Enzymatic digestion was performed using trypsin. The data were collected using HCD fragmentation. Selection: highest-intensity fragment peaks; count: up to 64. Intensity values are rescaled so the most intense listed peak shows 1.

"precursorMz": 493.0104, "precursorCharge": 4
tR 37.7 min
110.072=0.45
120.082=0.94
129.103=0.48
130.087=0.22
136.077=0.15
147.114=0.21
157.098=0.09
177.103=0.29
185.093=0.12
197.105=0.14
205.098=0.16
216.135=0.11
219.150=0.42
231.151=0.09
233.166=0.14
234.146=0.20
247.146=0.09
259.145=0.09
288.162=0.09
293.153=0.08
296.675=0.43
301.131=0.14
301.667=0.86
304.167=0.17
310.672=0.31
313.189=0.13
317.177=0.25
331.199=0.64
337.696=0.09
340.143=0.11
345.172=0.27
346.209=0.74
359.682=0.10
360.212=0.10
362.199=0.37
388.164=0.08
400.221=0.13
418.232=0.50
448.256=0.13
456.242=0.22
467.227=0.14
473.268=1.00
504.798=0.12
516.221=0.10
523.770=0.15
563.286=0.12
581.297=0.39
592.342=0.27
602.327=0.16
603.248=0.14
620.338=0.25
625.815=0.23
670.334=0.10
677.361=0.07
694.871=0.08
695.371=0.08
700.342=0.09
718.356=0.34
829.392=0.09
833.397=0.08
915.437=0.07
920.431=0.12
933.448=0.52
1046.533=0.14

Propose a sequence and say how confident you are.
RGMKFVGFISQHYSPSK
Chance of being right: 99%

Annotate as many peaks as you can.
110.072: immonium H, 120.082: immonium F, 129.103: y1-H2O, 130.087: y1-NH3, 136.077: immonium Y, 147.114: y1, 157.098: y3-H2O++, 177.103: int GF-CO, 185.093: int SP, 197.105: b2-NH3, 205.098: int GF, 216.135: y2-H2O, 219.150: int FV-CO, 234.146: y2, 247.146: int FV, 301.131: int HY, 301.667: b5-H2O++, 304.167: int FVG, 310.672: b5++, 313.189: y3-H2O, 317.177: a3, 331.199: y3, 345.172: b3, 359.682: y6++, 388.164: int HYS, 400.221: y4-H2O, 418.232: y4, 456.242: b4-NH3, 467.227: y8++, 473.268: b4, 516.221: int SQHY, 523.770: y9++, 563.286: y5-H2O, 581.297: y5, 592.342: a5, 602.327: b5-H2O, 620.338: b5, 625.815: y11++, 694.871: b12++, 695.371: b12++ isotope, 700.342: y6-H2O, 718.356: y6, 829.392: y7-NH3, 915.437: y8-H2O, 933.448: y8, 1046.533: y9

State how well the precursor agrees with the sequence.
The m/z calculates to 493.0083, so the error is +4.3 ppm.

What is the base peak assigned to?
The signal at m/z 473.268 is annotated b4: the first 4 residues (RGMK), charge 1+.

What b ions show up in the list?
b3, b4, b5 and b12.

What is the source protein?
Raftlin-2 (RFTN2, Q52LD8), residues 153 to 169.